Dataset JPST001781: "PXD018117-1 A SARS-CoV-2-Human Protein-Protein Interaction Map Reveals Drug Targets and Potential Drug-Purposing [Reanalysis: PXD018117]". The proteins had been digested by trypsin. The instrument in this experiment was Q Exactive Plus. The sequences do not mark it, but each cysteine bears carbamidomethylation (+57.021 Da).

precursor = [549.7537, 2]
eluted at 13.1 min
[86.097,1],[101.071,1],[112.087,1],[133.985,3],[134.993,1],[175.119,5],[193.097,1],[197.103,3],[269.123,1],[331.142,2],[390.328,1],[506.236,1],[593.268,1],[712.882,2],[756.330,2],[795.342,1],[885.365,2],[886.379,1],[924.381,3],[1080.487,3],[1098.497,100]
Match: GREYSAMER
Confidence in the match: 90%
Formula: C44H71N15O16S | Share of listed intensity explained: 87% | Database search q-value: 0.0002 | Measured neutral mass: 1097.493 Da | Order not shown by the fragments: G1-R2, A6-M7
Matched peaks: precursor 1098.497 | y_1 175.119 | b_2-NH3 197.103 | b_8 924.381 | y_7 885.365 | y_6 756.330 | b_5 593.268 | b_4 506.236 | immonium R-NH3 112.087 | b_7 795.342